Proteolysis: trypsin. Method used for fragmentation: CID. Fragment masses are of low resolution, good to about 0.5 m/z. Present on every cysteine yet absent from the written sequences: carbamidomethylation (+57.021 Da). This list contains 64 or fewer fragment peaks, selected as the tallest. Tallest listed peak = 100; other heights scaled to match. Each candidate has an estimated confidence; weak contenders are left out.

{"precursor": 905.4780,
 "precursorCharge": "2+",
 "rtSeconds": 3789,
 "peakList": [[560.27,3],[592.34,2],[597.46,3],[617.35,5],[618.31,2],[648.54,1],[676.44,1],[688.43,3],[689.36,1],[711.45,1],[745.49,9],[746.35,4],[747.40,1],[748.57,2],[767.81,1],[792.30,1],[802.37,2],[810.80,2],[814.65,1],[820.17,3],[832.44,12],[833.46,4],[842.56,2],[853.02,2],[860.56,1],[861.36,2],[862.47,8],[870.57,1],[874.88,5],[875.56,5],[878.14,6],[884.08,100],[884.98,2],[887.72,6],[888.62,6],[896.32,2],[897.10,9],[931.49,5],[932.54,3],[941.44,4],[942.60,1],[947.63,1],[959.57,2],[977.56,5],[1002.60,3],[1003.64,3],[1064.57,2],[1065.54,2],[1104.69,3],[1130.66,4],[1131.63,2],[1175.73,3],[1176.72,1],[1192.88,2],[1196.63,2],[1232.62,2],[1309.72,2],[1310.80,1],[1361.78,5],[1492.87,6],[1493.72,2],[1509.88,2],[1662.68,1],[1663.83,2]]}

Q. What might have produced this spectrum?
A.
- RTILIGGTEYAGEMK[+43.0058]K - 0.85

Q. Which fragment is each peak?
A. b15++ 832.44 | b14 1492.87 | b13 1361.78 | y5-H2O 617.35 | b10 1104.69 | b11 1175.73 | y6-H2O 688.43 | y4-H2O 560.27 | b5 597.46 | b15 1663.83 | b14 iso1 1493.72 | b11 iso1 1176.72

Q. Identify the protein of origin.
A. Phosphoenolpyruvate carboxykinase (ATP) (pckA, P54418), residues 183 to 198.